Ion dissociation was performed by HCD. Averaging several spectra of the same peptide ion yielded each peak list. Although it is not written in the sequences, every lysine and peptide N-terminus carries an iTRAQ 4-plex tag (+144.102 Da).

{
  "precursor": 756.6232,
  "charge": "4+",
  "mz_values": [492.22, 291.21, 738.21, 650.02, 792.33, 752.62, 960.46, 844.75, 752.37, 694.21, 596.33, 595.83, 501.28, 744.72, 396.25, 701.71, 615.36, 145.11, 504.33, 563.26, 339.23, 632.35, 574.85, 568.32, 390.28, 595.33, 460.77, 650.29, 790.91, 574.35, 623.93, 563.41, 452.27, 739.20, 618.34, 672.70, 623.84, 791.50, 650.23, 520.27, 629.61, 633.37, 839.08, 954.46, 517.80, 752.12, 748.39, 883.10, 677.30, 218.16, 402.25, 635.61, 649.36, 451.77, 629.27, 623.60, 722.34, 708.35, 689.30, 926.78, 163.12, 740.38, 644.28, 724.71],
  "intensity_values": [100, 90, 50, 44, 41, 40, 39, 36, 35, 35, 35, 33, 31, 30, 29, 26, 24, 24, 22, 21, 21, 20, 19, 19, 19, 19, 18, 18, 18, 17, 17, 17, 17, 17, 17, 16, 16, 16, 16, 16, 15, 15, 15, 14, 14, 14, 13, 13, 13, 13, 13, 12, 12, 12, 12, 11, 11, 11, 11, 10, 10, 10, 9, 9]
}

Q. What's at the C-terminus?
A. It is lysine (K).

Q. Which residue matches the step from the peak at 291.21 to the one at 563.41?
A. The gap comes to 272.20. The residue that fits is lysine (K) with an iTRAQ 4-plex tag, residue mass 272.20.

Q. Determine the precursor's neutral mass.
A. M = (m/z − 1.00728) × 4 = 3022.464 Da.

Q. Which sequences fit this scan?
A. TMDANDESYKTSEQTNENNKK
Confidence in the match: 0.99
Runners-up: none close

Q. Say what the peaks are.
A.
* 145.11 = intact tag
* 218.16 = a(1)
* 291.21 = y(1)
* 339.23 = y(3)++
* 396.25 = y(4)++
* 451.77 = y(5)-H2O++
* 460.77 = y(5)++
* 492.22 = b(3)
* 517.80 = y(6)++
* 563.26 = b(4)
* 563.41 = y(2)
* 568.32 = y(7)++
* 618.34 = y(12)+++
* 623.84 = y(8)-NH3++
* 632.35 = y(8)++
* 672.70 = y(13)+++
* 677.30 = b(5)
* 701.71 = y(14)+++
* 722.34 = b(10)++
* 740.38 = y(10)++
* 744.72 = y(15)+++
* 752.12 = prec-H2O++++
* 752.37 = prec-NH3++++
* 752.62 = prec-NH3++++ 13C
* 790.91 = y(11)++
* 791.50 = y(4)
* 792.33 = b(6)
* 844.75 = y(18)+++
* 883.10 = y(19)+++
* 926.78 = y(20)+++